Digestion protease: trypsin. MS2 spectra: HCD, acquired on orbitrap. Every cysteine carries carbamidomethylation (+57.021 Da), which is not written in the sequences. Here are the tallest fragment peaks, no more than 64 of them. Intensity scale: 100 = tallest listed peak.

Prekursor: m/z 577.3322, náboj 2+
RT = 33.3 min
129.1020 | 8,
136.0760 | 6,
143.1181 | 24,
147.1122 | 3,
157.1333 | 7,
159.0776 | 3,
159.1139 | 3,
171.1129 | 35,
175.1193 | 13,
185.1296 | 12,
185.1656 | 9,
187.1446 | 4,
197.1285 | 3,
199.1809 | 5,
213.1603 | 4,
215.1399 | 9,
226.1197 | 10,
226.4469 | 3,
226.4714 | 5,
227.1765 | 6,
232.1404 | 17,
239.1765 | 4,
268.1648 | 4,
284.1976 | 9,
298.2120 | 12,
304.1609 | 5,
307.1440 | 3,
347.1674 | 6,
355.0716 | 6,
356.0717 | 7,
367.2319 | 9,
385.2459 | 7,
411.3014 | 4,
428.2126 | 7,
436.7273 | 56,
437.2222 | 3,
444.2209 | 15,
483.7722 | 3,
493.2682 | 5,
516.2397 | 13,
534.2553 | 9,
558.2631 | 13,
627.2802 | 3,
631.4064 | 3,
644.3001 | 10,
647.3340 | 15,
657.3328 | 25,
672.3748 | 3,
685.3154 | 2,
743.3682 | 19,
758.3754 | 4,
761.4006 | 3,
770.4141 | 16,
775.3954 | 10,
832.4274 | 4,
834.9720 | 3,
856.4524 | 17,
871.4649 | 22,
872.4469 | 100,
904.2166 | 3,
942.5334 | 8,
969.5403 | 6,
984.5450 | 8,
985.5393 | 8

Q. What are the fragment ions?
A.
y1	175.1193
y4	516.2397
y5	644.3001
y6	743.3682
y7	856.4524
y8	969.5403
b2	185.1296
b3	298.2120
b4	411.3014
y5-NH3	627.2802
a2	157.1333

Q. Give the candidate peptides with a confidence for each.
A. ALILVQPEDR
How sure: secure

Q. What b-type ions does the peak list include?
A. b2, b3 and b4.

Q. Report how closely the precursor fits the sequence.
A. The error is -0.4 ppm, given a calculated m/z of 577.3324.